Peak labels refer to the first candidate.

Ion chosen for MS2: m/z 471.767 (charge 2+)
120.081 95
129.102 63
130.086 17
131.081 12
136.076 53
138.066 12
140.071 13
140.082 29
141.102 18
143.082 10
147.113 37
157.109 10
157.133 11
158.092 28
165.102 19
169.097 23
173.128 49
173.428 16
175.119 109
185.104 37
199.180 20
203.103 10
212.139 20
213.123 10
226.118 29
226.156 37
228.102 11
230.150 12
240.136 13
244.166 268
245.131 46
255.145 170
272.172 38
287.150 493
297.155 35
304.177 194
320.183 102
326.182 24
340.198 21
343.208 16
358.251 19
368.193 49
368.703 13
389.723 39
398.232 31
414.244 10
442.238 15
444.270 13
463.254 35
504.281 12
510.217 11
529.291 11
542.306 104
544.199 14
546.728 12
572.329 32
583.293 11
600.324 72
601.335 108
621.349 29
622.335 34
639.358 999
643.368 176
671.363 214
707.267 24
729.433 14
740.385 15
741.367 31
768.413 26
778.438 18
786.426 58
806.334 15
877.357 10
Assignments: [(120.081, "imm(F)"), (141.102, "PA-CO internal"), (143.082, "AA internal"), (157.109, "y1-H2O"), (158.092, "y1-NH3"), (169.097, "PA internal"), (175.119, "y1"), (226.118, "PAG internal"), (240.136, "AAP internal"), (255.145, "y2-NH3"), (272.172, "y2"), (287.150, "b2-NH3"), (297.155, "PAGA internal"), (304.177, "b2"), (320.183, "y7^2+"), (326.182, "y3-NH3"), (343.208, "y3"), (368.193, "PAGAA internal"), (389.723, "y8-NH3^2+"), (398.232, "y8^2+"), (414.244, "y4"), (463.254, "prec-NH3^2+"), (529.291, "b5"), (542.306, "y6"), (572.329, "a6"), (583.293, "b6-NH3"), (600.324, "b6"), (622.335, "y7-NH3"), (639.358, "y7"), (643.368, "a7"), (671.363, "b7"), (768.413, "b8"), (778.438, "y8-NH3")]
Best hit: FRPAGAAPR
Probability correct: 0.99
Other possibilities: none
Modified residues: none
Formula: C42H67N15O10
Intensity explained: 73%
Bonds covered: 7 of 8
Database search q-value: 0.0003

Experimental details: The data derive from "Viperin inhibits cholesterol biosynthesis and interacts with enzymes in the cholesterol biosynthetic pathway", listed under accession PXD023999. The specimen is from Homo sapiens. The study asks how the antiviral protein viperin affects cholesterol biosynthesis and which proteins it binds. FLAG-tagged viperin or empty vector was expressed in HEK293T cells, and anti-FLAG immunoprecipitates were analysed by label-free proteomics in triplicate to define the viperin interactome. Sample conditions: strain: HEK293T; material: cells; genotype: 3x-FLAG empty vector; treatment: anti-FLAG pull-down; extract: anti-FLAG immunoprecipitation. The proteins underwent trypsin digestion. The spectra come from Orbitrap Fusion, and fragmentation was by HCD.